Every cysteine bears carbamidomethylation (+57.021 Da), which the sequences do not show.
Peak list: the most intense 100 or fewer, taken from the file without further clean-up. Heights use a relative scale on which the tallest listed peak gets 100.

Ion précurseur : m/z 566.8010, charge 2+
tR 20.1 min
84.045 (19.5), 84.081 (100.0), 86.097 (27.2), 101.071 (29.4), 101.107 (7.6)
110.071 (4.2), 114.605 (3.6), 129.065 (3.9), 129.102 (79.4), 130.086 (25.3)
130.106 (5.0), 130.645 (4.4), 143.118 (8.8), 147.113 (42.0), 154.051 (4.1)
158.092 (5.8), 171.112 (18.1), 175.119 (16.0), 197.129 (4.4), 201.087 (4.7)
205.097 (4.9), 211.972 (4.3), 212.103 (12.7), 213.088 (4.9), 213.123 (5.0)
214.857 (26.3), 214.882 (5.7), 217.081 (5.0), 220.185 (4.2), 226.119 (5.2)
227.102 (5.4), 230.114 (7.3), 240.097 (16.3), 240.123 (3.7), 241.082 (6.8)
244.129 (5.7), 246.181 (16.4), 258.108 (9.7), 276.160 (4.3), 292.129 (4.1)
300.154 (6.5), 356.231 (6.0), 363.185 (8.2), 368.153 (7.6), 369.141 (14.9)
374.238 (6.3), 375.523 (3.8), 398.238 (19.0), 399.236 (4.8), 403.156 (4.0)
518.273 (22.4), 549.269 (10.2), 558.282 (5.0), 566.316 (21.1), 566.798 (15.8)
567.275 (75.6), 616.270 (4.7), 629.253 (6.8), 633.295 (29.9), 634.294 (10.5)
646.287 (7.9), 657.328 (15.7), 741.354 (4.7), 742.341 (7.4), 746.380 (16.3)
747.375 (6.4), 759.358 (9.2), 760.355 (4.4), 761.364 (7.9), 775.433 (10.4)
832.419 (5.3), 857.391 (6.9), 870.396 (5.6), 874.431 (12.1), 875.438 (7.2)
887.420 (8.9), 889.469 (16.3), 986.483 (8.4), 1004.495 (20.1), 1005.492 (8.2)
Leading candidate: KDNSNSLQVK
Conf.: 99%
PTMs: none
Molecular formula: C46H81N15O18
Cleavages seen: 7 of 9
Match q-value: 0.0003
Taxon: Homo sapiens
Measured neutral mass: 1131.587 Da
Residues the ladder does not order: S4-S6
Peak annotations: immonium K-NH3 84.081, y1-H2O 129.102, y1 147.113, immonium Q 101.071, immonium L/I 86.097, y1-NH3 130.086, y9 1004.495, immonium Q-NH3 84.045, y2 246.181, y8 889.469, precursor++ 566.798, y7 775.433, b7 759.358, b8 887.420, b9 986.483, y9 iso1 1005.492, b6 646.287, a1 101.107, b7-NH3 742.341, b6-NH3 629.253, y3 374.238, y3-H2O 356.231, b2 244.129, b8-NH3 870.396, b2-NH3 227.102, b2-H2O 226.119, y1-H2O iso1 130.106, precursor-NH3++ 558.282, b7-H2O 741.354, b7 iso1 760.355, int(NSNS) 403.156

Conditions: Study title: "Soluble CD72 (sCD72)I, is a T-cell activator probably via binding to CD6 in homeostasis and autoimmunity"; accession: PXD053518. Organism of origin: Homo sapiens. Sample details: material: activated CD4+ T cells; clinical group: healthy; extract: anti-V5 immunoprecipitation, in-gel tryptic digest. The protein sample was treated with trypsin for digestion. Instrument: Q Exactive HF, HCD.